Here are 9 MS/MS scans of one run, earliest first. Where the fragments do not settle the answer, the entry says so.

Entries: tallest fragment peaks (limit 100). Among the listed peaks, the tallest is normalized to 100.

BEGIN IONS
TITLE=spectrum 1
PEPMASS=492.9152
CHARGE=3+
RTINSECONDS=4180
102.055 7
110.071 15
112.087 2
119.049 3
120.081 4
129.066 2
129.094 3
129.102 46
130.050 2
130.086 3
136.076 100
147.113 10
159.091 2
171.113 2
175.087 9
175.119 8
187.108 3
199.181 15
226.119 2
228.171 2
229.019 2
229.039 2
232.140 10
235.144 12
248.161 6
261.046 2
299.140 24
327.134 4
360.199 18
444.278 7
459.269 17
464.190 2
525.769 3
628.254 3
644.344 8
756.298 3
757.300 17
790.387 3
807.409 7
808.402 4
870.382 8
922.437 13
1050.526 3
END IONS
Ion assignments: y1 at 175.119 | y2 at 232.140 | y3 at 360.199 | y4 at 459.269 | y6 at 644.344 | y7 at 807.409 | y8 at 922.437 | y9 at 1050.526 | y9++ at 525.769 | b2 at 327.134 | y7-NH3 at 790.387 | a2 at 299.140 | internal-VK at 228.171 | R-NH3 immonium at 112.087 | Y immonium at 136.076
Proposed peptides:
1. YYVKDYGQVQGR via the M+1 peak	0.99
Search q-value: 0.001
Observed mass: 1475.724 Da (M+1 peak)

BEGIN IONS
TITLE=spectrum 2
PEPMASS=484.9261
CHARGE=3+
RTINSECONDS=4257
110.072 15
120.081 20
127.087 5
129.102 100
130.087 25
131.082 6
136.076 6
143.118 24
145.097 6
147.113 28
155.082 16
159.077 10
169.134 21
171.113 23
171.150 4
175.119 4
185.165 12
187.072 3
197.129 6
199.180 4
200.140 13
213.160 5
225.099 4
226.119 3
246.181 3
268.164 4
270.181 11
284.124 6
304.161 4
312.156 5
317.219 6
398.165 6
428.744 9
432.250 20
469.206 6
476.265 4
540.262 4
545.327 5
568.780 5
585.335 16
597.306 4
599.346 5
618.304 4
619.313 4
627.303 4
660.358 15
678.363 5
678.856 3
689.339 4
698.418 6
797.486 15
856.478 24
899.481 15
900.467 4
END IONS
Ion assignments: y1 at 147.113 | y2 at 246.181 | y3 at 317.219 | y4 at 432.250 | y5 at 545.327 | y6 at 660.358 | y8 at 856.478 | y8++ at 428.744 | y11++ at 585.335 | y13++ at 678.363 | b2 at 155.082 | b3 at 284.124 | b4 at 398.165 | b5 at 469.206 | b6 at 597.306 | b11++ at 568.780 | y1-H2O at 129.102 | y1-NH3 at 130.087 | a2 at 127.087 | internal-PVD at 312.156
Proposed peptides:
1. PGENAKPVDLDAVK	0.99
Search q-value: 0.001
Observed mass: 1451.756 Da

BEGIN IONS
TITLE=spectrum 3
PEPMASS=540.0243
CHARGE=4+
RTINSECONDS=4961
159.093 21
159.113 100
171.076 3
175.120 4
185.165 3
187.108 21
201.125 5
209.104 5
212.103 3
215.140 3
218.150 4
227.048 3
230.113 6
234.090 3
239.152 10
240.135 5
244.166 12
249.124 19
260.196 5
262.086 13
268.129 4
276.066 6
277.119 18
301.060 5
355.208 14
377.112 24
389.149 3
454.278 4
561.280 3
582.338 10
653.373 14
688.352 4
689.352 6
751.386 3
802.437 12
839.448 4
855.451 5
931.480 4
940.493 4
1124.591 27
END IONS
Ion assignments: y2 at 218.150 | y3 at 355.208 | y4 at 454.278 | y5 at 582.338 | y6 at 653.373 | y7 at 839.448 | y8 at 940.493 | y10 at 1124.591 | y15++ at 855.451 | b2 at 187.108 | y2-NH3 at 201.125 | a2 at 159.113 | internal-HA at 209.104 | internal-TQ-H2O at 212.103 | internal-LT at 215.140 | internal-TQ at 230.113 | internal-TC(cam)-CO at 234.090 | internal-TC(cam) at 262.086 | internal-C(cam)D at 276.066 | internal-TC(cam)D at 377.112 | internal-C(cam)DL at 389.149 | W immonium at 159.093
Proposed peptides:
1. SVTC(cam)DLTQKPSTWAQVHAK	0.99
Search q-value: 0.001
Observed mass: 2156.068 Da

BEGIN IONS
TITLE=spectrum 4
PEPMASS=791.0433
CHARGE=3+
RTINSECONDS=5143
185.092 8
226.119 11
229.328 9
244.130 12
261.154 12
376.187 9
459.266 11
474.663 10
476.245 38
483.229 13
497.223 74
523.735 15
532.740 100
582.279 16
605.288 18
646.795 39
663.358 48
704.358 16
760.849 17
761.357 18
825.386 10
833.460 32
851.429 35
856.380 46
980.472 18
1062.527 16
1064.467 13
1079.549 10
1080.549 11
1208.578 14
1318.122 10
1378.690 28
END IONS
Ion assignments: y2 at 261.154 | y5 at 476.245 | y6 at 605.288 | y7 at 704.358 | y8 at 851.429 | y9 at 980.472 | y10 at 1079.549 | y11 at 1208.578 | y13 at 1378.690 | b7 at 856.380 | b8++ at 497.223 | b9 at 1064.467 | b9++ at 532.740 | b10++ at 582.279 | b11++ at 646.795 | b13++ at 760.849 | y2-NH3 at 244.130 | y10-NH3 at 1062.527 | b9-H2O++ at 523.735 | b14-H2O++ at 825.386 | internal-VEF at 376.187 | b13++ isotope at 761.357 | y10 isotope at 1080.549
Proposed peptides:
1. (cam)-EGERPTEHAVEVEFVEGSANK	0.45
2. EGE(cam)RPTEHAVEVEFVEGSANK	0.05
3. EGERPTE(cam)HAVEVEFVEGSANK	0.05
4. E(cam)GERPTEHAVEVEFVEGSANK	0.05
5. another sequence or form	0.40
These differ only in where the modification sits.
Observed mass: 2370.108 Da

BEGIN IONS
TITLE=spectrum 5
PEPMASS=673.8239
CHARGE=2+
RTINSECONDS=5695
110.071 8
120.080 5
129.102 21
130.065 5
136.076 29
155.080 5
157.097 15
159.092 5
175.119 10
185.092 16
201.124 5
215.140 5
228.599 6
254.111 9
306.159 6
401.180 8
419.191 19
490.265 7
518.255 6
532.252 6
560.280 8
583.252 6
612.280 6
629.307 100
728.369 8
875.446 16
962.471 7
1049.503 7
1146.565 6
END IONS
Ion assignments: y1 at 175.119 | y2 at 306.159 | y4 at 532.252 | y5 at 629.307 | y6 at 728.369 | y7 at 875.446 | y8 at 962.471 | y9 at 1049.503 | y10 at 1146.565 | y5-NH3 at 612.280 | internal-PS-CO at 157.097 | internal-PS at 185.092 | internal-PSSF at 419.191 | F immonium at 120.080
Proposed peptides:
1. EAPSSFVPPEMR	0.99
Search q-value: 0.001
Observed mass: 1345.633 Da

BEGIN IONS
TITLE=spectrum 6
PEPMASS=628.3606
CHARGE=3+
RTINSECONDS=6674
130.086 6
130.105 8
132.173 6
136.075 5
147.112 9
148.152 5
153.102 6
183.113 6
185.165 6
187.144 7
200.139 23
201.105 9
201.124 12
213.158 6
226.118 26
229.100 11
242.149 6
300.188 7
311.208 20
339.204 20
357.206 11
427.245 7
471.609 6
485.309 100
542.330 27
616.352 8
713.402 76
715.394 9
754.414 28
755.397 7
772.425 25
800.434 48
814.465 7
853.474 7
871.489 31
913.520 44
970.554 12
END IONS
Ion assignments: y1 at 147.112 | y5 at 485.309 | y6 at 616.352 | y7 at 713.402 | y7++ at 357.206 | y8 at 800.434 | y9 at 913.520 | b2 at 200.139 | b7 at 772.425 | b8 at 871.489 | b9 at 970.554 | b10++ at 542.330 | y1-NH3 at 130.086 | b2-NH3 at 183.113 | b7-H2O at 754.414 | b7-NH3 at 755.397 | b8-H2O at 853.474 | b8-H2O++ at 427.245 | internal-VL-CO at 185.165 | internal-PM-CO at 201.105 | internal-LS at 201.124 | internal-VL at 213.158 | internal-PGA at 226.118 | internal-PM at 229.100 | internal-GAI at 242.149 | internal-PGAI at 339.204
Proposed peptides:
1. AKVD(cam)LSTVVLSPMPGAIK	0.65
2. another sequence or form	0.35
Observed mass: 1882.060 Da

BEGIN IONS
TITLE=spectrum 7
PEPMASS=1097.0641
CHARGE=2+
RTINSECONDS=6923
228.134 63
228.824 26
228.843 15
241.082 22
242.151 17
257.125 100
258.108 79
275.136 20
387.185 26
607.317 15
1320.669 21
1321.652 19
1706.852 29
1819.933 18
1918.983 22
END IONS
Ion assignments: y2 at 275.136 | b2 at 242.151 | b5 at 607.317 | b11 at 1320.669 | b15 at 1706.852 | b16 at 1819.933 | b17 at 1918.983 | y2-H2O at 257.125 | y2-NH3 at 258.108 | internal-QV at 228.134
Proposed peptides:
1. LQVEHPITEC(cam)ITGIDIVQQ	0.90
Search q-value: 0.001
Observed mass: 2192.114 Da

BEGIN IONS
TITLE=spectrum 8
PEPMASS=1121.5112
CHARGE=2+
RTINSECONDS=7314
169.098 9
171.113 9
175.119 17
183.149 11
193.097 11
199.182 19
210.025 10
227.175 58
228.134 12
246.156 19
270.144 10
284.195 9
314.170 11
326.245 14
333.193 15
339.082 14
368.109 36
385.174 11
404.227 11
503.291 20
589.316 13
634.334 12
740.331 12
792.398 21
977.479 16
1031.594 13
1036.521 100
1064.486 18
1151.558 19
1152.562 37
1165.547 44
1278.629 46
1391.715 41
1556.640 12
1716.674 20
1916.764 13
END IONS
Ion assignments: y1 at 175.119 | y2 at 246.156 | y5 at 503.291 | y6 at 634.334 | y8 at 792.398 | y10 at 1036.521 | y11 at 1151.558 | b2 at 227.175 | b3 at 326.245 | a2 at 199.182 | internal-IVA at 284.195 | y11 isotope at 1152.562
Proposed peptides:
1. LIVAEC(cam)DC(cam)EDPFSAMSAVAR via the M+1 peak	0.90
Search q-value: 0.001
Observed mass: 2241.008 Da (M+1 peak)

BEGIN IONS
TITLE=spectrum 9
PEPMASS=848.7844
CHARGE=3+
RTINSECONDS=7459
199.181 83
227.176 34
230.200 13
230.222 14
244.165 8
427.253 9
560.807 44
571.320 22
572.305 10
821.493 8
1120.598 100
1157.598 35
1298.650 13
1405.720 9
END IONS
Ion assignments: y6 at 821.493 | y9 at 1120.598 | y9++ at 560.807 | y12 at 1405.720 | b2 at 227.176 | a2 at 199.181
Proposed peptides:
1. LIANN(deam)GSIQNIDGIPSDIKELYR	0.35
2. LIANNGSIQNIDGIPSDIKELYR via the M+1 peak	0.10
3. LIAN(deam)NGSIQNIDGIPSDIKELYR	0.05
4. LIANNGSIQN(deam)IDGIPSDIKELYR	0.05
5. another sequence or form	0.45
Either deamidation, or the instrument picked a heavier isotope.
Observed mass: 2543.331 Da

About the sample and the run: The sample material stems from Caenorhabditis elegans. The sample: material: whole animals, neuronal proteins labelled by TurboID; genotype: pan-neuronal pkc-1(A160E) gain of function; pan-neuronal TurboID; time: young adult; extract: streptavidin-enriched proteins, total peptides. Digest: trypsin. Which instrument and fragmentation? Q Exactive HF and HCD.